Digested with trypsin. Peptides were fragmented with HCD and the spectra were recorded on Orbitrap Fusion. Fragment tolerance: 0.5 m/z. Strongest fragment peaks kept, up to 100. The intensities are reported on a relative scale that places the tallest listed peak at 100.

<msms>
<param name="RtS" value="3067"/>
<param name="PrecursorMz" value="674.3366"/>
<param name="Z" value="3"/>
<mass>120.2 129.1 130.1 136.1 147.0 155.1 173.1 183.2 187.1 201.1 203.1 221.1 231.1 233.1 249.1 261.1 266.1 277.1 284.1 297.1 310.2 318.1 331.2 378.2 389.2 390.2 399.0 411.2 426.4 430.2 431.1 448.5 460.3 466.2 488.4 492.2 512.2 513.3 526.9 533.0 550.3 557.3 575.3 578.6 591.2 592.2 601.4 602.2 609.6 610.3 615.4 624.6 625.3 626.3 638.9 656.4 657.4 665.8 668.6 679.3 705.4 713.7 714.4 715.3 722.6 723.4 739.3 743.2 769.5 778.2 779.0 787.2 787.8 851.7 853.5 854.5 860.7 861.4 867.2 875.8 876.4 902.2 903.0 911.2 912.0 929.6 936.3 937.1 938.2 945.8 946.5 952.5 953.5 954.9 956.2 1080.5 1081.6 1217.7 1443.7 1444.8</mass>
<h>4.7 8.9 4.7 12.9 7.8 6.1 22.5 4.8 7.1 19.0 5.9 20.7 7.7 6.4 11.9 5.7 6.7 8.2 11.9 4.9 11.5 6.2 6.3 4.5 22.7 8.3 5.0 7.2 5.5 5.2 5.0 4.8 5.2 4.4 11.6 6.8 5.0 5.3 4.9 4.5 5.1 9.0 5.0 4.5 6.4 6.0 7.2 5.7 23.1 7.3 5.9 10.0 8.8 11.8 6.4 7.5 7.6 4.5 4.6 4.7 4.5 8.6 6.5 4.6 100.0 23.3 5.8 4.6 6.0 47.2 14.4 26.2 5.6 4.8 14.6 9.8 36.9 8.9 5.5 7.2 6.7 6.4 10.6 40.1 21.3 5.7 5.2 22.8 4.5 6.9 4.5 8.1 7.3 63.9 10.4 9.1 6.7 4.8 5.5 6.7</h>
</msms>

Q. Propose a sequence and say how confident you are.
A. ISTFEPEHQVNLNTTYK (99%)

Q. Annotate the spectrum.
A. 147.0: y1, 310.2: y2, 411.2: y3, 512.2: y4, 626.3: y5, 739.3: y6, 853.5: y7, 952.5: y8, 1080.5: y9, 1217.7: y10, 609.6: y10++, 1443.7: y12, 722.6: y12++, 787.2: y13++, 860.7: y14++, 911.2: y15++, 954.9: y16++, 201.1: b2, 129.1: y1-H2O, 778.2: y13-H2O++, 183.2: b2-H2O, 284.1: b3-H2O, 657.4: b6-H2O, 173.1: a2, 120.2: Imm-F, 136.1: Imm-Y, 854.5: y7 M+1, 1081.6: y9 M+1

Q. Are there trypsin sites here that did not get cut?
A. The peptide contains none.

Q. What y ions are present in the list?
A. y1, y2, y3, y4, y5, y6, y7, y8, y9, y10, y12, y13, y14, y15 and y16.

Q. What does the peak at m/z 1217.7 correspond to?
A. The signal at m/z 1217.7 is annotated y10: the last 10 residues (HQVNLNTTYK), charge 1+.

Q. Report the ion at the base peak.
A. The peak at m/z 722.6 is y12++: the last 12 residues (PEHQVNLNTTYK), charge 2+.